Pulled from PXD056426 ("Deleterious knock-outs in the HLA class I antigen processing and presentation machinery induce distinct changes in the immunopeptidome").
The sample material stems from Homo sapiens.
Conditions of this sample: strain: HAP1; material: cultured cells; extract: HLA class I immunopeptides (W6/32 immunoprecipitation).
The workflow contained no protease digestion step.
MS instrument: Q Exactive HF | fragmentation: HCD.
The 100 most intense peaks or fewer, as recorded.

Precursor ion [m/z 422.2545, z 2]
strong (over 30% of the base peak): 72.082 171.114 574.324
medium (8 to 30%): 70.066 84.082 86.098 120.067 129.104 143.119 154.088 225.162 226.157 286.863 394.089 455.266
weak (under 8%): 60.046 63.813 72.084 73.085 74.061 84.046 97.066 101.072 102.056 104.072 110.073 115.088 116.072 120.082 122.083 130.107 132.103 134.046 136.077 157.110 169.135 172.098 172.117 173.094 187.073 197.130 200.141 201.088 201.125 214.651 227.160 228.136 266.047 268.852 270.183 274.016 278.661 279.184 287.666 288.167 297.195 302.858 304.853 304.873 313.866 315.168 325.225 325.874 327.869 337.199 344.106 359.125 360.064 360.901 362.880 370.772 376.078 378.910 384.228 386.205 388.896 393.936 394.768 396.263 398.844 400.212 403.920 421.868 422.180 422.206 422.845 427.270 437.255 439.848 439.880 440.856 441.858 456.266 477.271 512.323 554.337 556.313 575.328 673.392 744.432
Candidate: VAVPKASAT
Estimated confidence: confident, 99%
Lower-ranked matches: none
Precursor error: +9.8 ppm
Fragment ions:
120.067	y1
477.271	y5
574.324	y6
287.666	y6(2+)
673.392	y7
337.199	y7(2+)
744.432	y8
171.114	b2
270.183	b3
102.056	y1-H2O
173.094	y2-H2O
556.313	y6-H2O
278.661	y6-H2O(2+)
143.119	a2
169.135	internal-VP-CO
197.130	internal-VP
200.141	internal-KA
226.157	internal-PK
297.195	internal-PKA
325.225	internal-VPK
384.228	internal-PKAS
396.263	internal-AVPK
455.266	internal-PKASA
60.046	immonium S
70.066	immonium P
72.082	immonium V
74.061	immonium T
84.082	immonium K-NH3
73.085	immonium V+i
172.117	b2+i
227.160	internal-PK+i
288.167	y6(2+)+i
456.266	internal-PKASA+i
575.328	y6+i